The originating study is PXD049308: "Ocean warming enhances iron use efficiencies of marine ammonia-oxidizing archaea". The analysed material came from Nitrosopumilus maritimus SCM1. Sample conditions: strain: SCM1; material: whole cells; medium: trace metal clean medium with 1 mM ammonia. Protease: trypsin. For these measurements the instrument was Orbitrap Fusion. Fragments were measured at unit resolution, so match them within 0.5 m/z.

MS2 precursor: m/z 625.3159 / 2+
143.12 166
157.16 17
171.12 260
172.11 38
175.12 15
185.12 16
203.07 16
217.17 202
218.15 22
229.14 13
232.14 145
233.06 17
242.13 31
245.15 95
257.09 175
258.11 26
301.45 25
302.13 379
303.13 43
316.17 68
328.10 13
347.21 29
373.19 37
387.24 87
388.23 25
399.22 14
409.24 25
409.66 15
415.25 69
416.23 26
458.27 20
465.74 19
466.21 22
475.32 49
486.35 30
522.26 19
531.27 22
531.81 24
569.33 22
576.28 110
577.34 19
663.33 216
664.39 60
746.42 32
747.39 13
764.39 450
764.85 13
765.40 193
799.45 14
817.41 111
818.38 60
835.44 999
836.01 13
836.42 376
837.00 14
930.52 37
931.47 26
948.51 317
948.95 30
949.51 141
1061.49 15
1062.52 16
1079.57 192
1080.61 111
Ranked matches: {"AVMIATSTQDGR": "99%"}
Modifications: none | Chemical formula: C50H88N16O19S | Precursor mass error: +3.2 ppm | Matched intensity: 67% | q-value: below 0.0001 | Protein's organism: Nitrosopumilus maritimus
Fragment assignments:
a2 143.12
b2 171.12
y1 175.12
y2 232.14
b3 302.13
y3 347.21
a4 387.24
y8-H2O++ 409.24
b4 415.25
b4 isotope 416.23
y4 475.32
b5 486.35
y10-H2O++ 531.27
b6-H2O 569.33
y5 576.28
y5 isotope 577.34
y6 663.33
y6 isotope 664.39
y7-H2O 746.42
y7 764.39
y8-H2O 817.41
y8 835.44
y9-H2O 930.52
y9 948.51
y10 1079.57
y10 isotope 1080.61